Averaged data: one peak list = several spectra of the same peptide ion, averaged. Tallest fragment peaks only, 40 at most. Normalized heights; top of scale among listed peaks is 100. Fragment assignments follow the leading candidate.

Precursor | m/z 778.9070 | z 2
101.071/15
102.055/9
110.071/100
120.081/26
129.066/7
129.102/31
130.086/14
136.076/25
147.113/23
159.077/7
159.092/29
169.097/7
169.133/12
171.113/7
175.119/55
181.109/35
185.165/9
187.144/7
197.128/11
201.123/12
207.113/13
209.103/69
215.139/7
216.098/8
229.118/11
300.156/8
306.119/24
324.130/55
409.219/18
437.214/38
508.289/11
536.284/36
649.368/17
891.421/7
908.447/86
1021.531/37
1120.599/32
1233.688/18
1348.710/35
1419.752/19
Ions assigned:
175.119 y1
908.447 y8
1021.531 y9
1120.599 y10
1233.688 y11
1348.710 y12
1419.752 y13
209.103 b2
324.130 b3
437.214 b4
536.284 b5
649.368 b6
891.421 y8-NH3
306.119 b3-H2O
181.109 a2
409.219 a4
508.289 a5
169.097 int(PA)
201.123 int(DI-CO)
229.118 int(DI)
300.156 int(ADI)
102.055 E immonium
110.071 H immonium
120.081 F immonium
Suggested sequence: HADIVLPATTSFER, secure, 99%
Matched intensity: 77%
Protein: Biotin sulfoxide reductase (bisC, P20099)
Taxon: Escherichia coli
Stretches of unproven order: P7-E13

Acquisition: The material is from Escherichia coli. Precursor fragmentation: HCD.